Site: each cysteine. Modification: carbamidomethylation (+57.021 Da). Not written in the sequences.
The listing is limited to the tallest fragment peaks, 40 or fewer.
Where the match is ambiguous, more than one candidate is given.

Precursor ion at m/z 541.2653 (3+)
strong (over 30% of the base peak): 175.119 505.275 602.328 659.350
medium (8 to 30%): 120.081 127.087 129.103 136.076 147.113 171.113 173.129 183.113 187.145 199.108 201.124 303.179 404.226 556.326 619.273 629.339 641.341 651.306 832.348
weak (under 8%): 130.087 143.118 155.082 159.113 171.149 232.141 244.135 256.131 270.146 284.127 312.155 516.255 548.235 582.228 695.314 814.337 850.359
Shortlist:
* TPEGYASGSLGPTTAGR (confident)
Modifications: none | Precursor mass error: -0.2 ppm | Explained intensity: 74% | Bonds covered: 11 of 16 | Observed mass: 1620.774 Da
Interpreted peaks: 127.087 [internal GP-CO] | 136.076 [Imm-Y] | 155.082 [internal GP] | 171.113 [a2] | 173.129 [internal SL-CO] | 175.119 [y1] | 183.113 [internal SL-H2O] | 199.108 [b2] | 201.124 [internal SL] | 232.141 [y2] | 244.135 [y5-H2O++] | 256.131 [internal GPT] | 284.127 [internal PEG] | 303.179 [y3] | 404.226 [y4] | 505.275 [y5] | 548.235 [b5] | 602.328 [y6] | 619.273 [b6] | 641.341 [y7-H2O] | 659.350 [y7] | 832.348 [b9-H2O] | 850.359 [b9]

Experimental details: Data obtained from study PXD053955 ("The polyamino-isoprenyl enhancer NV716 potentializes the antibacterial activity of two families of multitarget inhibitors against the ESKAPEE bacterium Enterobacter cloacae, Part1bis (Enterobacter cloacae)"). Material from Enterobacter cloacae was analysed. Recorded for this sample: strain: ATCC 23355; material: cell lysate; extract: streptavidin enrichment of click-labelled proteins. Peptides were generated by digestion with trypsin. Source instrument: Q Exactive Plus. Fragment peaks have been charge-reduced to 1+ wherever their charge could be determined.